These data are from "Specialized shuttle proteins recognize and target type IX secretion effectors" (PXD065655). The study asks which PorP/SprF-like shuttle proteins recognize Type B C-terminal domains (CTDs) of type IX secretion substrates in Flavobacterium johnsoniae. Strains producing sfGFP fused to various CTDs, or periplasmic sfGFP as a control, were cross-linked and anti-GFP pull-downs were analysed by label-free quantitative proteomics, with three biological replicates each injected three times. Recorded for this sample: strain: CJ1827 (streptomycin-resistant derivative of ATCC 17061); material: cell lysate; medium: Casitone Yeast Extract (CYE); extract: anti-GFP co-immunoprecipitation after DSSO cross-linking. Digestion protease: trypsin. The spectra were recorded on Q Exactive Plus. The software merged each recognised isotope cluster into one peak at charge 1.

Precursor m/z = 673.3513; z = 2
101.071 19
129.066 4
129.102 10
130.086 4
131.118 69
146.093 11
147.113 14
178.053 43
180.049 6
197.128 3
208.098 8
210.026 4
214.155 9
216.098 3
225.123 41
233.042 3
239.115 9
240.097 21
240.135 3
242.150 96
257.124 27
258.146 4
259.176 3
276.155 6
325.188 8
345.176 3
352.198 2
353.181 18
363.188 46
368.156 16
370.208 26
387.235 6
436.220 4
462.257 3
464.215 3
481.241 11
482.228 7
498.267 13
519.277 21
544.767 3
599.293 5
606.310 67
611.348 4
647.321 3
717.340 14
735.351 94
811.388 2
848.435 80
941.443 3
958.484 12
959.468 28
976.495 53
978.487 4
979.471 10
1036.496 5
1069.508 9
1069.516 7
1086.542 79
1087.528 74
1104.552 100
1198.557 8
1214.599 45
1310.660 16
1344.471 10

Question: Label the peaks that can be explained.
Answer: 1104.552 y10, 242.150 b2, 735.351 y7, 848.435 y8, 1086.542 y10-H2O, 1087.528 y10-NH3, 606.310 y6, 976.495 y9, 363.188 y3, 1214.599 y11-H2O, 225.123 b2-NH3, 959.468 y9-NH3, 257.124 QQ internal, 370.208 b3, 519.277 y5, 101.071 Imm-Q, 353.181 b3-NH3, 717.340 y7-H2O, 147.113 y1, 498.267 b4, 958.484 y9-H2O, 481.241 b4-NH3, 129.102 y1-H2O, 214.155 a2, 276.155 y2, 258.146 y2-H2O, 611.348 b5, 130.086 y1-NH3, 462.257 y4, 345.176 y3-H2O, 352.198 b3-H2O

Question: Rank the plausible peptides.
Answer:
1. LQQQIESGVSEK: 99%

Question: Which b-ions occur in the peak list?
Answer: b2, b3, b4 and b5.